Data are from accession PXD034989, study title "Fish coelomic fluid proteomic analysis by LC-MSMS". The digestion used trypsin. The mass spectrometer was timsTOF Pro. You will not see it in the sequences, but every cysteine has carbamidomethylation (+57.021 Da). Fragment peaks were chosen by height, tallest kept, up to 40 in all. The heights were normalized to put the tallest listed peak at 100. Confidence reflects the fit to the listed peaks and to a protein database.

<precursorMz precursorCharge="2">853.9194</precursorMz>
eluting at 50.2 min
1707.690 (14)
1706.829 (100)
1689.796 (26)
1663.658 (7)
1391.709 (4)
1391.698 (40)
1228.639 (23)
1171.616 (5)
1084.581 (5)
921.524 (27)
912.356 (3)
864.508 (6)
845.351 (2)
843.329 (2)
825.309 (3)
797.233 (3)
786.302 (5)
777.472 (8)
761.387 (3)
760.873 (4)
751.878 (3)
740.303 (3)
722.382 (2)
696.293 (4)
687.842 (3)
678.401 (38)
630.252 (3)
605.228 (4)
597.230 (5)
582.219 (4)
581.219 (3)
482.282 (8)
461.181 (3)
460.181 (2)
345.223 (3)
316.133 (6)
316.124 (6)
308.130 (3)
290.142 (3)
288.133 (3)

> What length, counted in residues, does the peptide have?
15 residues.

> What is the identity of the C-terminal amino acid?
Residue: arginine (R).

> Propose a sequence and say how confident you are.
WEYGSYGSVPVHAVR
ID confidence: very strong

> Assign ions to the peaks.
a2 = 288.133, y3 = 345.223, b3-H2O = 461.181, y4 = 482.282, b5-H2O = 605.228, y6 = 678.401, y13-NH3++ = 687.842, y14-H2O++ = 751.878, y14++ = 760.873, y7 = 777.472, b6 = 786.302, b7-H2O = 825.309, b7 = 843.329, y8 = 864.508, b8-H2O = 912.356, y9 = 921.524, y10 = 1084.581, y11 = 1171.616, y12 = 1228.639, y13 = 1391.709, precursor = 1706.829

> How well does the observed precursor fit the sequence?
Error in ppm: +1.8 (calculated m/z 853.9179).

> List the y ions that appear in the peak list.
y3, y4, y6, y7, y8, y9, y10, y11, y12, y13 and y14.

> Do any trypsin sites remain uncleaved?
The peptide contains none.

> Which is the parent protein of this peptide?
Natterin-3-like (LOC113067465, A0A6P6MGU6, Carassius auratus), residues 138 to 152.